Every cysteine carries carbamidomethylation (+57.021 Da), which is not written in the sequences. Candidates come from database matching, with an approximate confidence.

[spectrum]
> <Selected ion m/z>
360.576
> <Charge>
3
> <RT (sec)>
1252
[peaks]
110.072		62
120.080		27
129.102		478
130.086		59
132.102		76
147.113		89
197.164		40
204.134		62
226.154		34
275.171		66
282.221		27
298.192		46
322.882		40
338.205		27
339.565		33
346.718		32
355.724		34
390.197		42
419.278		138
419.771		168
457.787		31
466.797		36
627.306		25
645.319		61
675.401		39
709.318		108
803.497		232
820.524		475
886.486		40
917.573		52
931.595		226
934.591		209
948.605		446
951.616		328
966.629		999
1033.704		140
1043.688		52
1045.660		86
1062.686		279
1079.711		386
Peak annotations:
132.10	y1
226.15	b2
298.19	b5²⁺
338.21	b6-NH3²⁺
346.72	b6²⁺
675.40	b6-NH3
803.50	b7-NH3
820.52	b7
931.60	b8-NH3
934.59	y8-NH3
951.62	y8
1079.71	parent
Peptide: KPRGRPKKL, probability 98%
Mods: none
Monoisotopic mass: 1078.7087 Da
Matched intensity: 36%
Cleavages seen: 6 of 8
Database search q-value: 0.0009
Protein: High mobility group protein HMG-I/HMG-Y (HMGA1, P17096)
Residues: 82-90
Protein's organism: Homo sapiens
Measured neutral mass: 1078.706 Da
Residues whose order the peaks leave open: R3-R5

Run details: Sample species: Homo sapiens. Undigested sample; no protease applied. These spectra were measured on Orbitrap Fusion Lumos.